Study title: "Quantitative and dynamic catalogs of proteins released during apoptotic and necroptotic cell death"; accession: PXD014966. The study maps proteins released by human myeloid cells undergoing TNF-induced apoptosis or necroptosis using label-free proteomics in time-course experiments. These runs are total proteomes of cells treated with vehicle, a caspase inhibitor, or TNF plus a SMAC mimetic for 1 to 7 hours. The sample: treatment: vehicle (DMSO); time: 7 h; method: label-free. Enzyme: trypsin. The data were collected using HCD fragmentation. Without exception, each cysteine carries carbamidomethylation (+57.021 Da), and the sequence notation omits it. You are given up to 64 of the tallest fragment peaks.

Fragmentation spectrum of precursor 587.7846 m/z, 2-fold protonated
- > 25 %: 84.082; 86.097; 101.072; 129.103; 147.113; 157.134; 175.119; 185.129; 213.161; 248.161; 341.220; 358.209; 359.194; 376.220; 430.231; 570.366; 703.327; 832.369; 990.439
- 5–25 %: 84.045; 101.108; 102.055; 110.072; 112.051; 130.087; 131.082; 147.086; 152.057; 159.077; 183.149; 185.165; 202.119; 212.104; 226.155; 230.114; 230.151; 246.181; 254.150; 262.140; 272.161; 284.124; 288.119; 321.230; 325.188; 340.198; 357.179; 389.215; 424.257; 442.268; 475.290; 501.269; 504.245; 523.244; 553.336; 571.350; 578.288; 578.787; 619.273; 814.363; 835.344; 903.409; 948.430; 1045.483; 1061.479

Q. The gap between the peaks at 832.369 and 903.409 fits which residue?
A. A residue mass of 71.037, that of alanine (A), matches the observed gap of 71.040.

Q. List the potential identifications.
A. LASAEDSAPADK, probability 99%

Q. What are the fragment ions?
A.
84.045 immonium E-H2O
84.082 immonium K-NH3
86.097 immonium L/I
101.108 immonium K
102.055 immonium E
129.103 y1-H2O
130.087 y1-NH3
147.113 y1
157.134 a2
185.129 b2
212.104 int(ASA-H2O)
230.114 int(ASA)
254.150 b3-H2O
262.140 y2
272.161 b3
284.124 int(PAD)
288.119 int(SAE)
325.188 b4-H2O
430.231 y4
501.269 y5
703.327 y7
814.363 y8-H2O
832.369 y8
903.409 y9
990.439 y10
1061.479 y11

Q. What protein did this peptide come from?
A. Coiled-coil and C2 domain-containing protein 1B (CC2D1B, Q5T0F9), residues 472 to 483.

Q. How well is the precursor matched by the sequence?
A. Error in ppm: +2.8 (calculated m/z 587.7829).

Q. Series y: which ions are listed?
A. y1, y2, y4, y5, y7, y8, y9, y10 and y11.

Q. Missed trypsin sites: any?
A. No.